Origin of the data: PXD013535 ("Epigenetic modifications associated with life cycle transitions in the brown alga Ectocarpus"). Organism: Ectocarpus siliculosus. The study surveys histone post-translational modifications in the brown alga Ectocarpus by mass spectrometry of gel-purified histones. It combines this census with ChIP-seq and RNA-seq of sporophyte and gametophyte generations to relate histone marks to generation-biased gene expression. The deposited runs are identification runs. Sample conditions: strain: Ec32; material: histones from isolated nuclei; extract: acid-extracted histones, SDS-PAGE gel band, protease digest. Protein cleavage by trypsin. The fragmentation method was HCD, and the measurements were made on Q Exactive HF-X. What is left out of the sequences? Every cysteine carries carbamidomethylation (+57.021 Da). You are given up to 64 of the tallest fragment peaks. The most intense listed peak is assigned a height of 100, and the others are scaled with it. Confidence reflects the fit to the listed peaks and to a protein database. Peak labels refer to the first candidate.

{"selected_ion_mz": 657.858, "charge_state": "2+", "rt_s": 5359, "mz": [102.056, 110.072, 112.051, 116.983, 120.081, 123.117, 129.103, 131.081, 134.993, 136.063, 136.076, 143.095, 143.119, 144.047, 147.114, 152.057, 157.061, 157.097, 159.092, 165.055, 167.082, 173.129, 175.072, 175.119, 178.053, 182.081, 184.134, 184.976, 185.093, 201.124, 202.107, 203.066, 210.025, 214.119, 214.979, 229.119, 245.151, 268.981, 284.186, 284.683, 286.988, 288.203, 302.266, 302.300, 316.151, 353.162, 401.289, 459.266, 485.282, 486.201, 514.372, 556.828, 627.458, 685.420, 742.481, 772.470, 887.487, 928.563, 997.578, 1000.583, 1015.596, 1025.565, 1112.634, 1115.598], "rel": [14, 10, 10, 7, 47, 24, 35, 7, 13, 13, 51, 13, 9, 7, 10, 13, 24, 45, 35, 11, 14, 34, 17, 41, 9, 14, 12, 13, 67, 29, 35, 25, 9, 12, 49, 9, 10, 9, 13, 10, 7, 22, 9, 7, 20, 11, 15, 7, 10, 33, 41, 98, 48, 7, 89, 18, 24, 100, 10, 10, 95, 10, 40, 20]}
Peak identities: 175.119 is y1; 288.203 is y2; 401.289 is y3; 514.372 is y4; 627.458 is y5; 742.481 is y6; 928.563 is y7; 1015.596 is y8; 556.828 is y9++; 203.066 is b2; 997.578 is y8-H2O; 175.072 is a2; 157.097 is internal-PS-CO; 167.082 is internal-PS-H2O; 185.093 is internal-PS; 201.124 is internal-DI-CO; 229.119 is internal-DI; 486.201 is internal-DPSW; 159.092 is imm. W
Possible sequences:
* SDPSWDILLLR (high)
Modifications: none; Calculated monoisotopic mass: 1313.6980 Da; Bonds covered: 9 of 10